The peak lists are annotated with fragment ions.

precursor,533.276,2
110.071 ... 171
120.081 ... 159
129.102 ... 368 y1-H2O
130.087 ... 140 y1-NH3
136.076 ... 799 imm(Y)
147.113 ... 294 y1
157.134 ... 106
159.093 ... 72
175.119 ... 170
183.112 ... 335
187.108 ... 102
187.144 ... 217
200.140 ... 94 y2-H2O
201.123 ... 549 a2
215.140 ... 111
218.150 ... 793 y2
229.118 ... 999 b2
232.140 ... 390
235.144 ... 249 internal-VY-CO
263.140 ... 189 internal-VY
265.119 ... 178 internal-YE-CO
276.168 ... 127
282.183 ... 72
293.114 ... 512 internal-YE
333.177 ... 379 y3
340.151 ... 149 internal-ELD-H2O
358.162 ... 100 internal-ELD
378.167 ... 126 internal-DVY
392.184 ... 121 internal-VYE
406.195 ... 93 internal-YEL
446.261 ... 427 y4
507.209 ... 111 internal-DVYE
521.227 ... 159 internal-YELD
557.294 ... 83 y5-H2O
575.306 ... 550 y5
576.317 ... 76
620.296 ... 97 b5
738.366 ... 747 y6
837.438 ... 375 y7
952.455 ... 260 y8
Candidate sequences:
1. LDVYELDAK	0.99
Modifications: none
Molecular formula: C48H76N10O17
Share of listed intensity explained: 81%
Cleavages seen: 8 of 8
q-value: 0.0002
Protein's organism: Homo sapiens
Observed mass: 1064.537 Da

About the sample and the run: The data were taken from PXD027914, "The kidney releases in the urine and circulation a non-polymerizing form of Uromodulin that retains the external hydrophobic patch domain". Sample source (organism): Homo sapiens. Recorded for this sample: material: urine; method: Orbitrap Exploris 480, FAIMS 3 compensation voltages, 180 min gradient. Proteolysis was carried out with trypsin. Spectra were acquired by HCD fragmentation.